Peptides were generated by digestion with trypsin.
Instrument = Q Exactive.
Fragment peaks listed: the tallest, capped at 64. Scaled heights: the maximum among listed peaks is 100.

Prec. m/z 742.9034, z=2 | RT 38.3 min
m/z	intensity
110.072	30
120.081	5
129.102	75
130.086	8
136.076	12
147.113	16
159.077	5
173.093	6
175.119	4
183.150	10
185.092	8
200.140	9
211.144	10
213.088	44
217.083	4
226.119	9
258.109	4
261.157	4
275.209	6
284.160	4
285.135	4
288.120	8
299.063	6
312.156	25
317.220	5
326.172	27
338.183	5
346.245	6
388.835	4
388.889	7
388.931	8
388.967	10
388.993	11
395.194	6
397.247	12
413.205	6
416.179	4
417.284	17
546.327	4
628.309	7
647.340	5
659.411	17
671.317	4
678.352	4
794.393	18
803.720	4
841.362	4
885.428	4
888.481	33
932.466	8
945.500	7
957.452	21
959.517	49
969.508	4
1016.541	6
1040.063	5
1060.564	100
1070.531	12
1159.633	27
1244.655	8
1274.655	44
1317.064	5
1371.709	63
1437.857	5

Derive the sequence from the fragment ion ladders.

Precursor m/z = 742.9034, charge = 2+, neutral mass = 1483.792 Da.

y ladder (C-terminus first), start = water + proton (19.018):
y1 147.113: +128.095 = K
y2 275.209: +128.096 = K
y3 346.245: +71.036 = A
y4 417.284: +71.039 = A
y5 546.327: +129.043 = E
y6 659.411: +113.084 = L/I
y8 888.481: +229.070 = possibly D + N (order not shown)
y9 959.517: +71.036 = A
y10 1060.564: +101.047 = T
y11 1159.633: +99.069 = V
y12 1274.655: +115.022 = D
y13 1371.709: +97.054 = P
MH+ exceeds the last y ion by 113.09, corresponding to L/I

b-ion ladder, read starting at the N-terminus, from a single proton (1.007):
b2 211.144: +210.137 = possibly L/I + P (order not shown)
b3 326.172: +115.028 = D

Sequence with mass gaps: LPDVTA(229.070 Da)LEAAKK. L stands for leucine or isoleucine, which have the same mass.

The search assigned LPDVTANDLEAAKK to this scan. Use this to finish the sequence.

ND accounts for the 229.070 gap (calc. 229.070).
Its calculated mass is 1483.788 Da, and the precursor gives 1483.792.

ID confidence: 99%
Assigned peaks:
m/z 147.113: y1
m/z 275.209: y2
m/z 346.245: y3
m/z 417.284: y4
m/z 546.327: y5
m/z 659.411: y6
m/z 888.481: y8
m/z 959.517: y9
m/z 1060.564: y10
m/z 1159.633: y11
m/z 1274.655: y12
m/z 1371.709: y13
m/z 211.144: b2
m/z 326.172: b3
m/z 129.102: y1-H2O
m/z 130.086: y1-NH3
m/z 183.150: a2
m/z 173.093: internal TA
m/z 185.092: internal PD-CO
m/z 200.140: internal AK
m/z 213.088: internal PD
m/z 312.156: internal PDV
m/z 413.205: internal PDVT